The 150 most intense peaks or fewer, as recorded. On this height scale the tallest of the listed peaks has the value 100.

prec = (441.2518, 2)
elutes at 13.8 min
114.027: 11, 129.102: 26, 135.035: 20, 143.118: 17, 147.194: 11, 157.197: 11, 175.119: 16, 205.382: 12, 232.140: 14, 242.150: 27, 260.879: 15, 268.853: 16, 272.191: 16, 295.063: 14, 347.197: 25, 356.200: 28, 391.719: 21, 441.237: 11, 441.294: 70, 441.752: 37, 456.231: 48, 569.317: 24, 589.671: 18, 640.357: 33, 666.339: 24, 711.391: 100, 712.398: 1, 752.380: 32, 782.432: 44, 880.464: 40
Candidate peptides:
* VAAAISHGR 0.99
Modified residues: none
Calculated mass: 880.4879 Da
Share of listed intensity explained: 51%
Protein match: Large ribosomal subunit protein bL17m (MRPL17, Q9NRX2)
Taxon: Homo sapiens
Observed mass: 880.489 Da
Labelled peaks:
mz,ion
711.39,y7
456.23,y4
782.43,y8
640.36,y6
356.20,y7 2+
242.15,b3
347.20,y7-H2O 2+
569.32,y5
391.72,y8 2+
143.12,a2
175.12,y1
232.14,y2
712.40,y7 iso1

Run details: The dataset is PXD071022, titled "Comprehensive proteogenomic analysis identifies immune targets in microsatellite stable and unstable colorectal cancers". The sample comes from Homo sapiens. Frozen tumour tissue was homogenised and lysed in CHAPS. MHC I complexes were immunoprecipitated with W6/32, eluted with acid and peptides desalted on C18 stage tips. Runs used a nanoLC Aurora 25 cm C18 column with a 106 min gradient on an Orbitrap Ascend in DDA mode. The sample: material: primary tumor tissue (colon); clinical group: colorectal adenocarcinoma; extract: HLA class I peptides (W6/32 immunoprecipitation). The peptides under study were measured in the absence of a protease digestion step. The measurements were made on Orbitrap Ascend.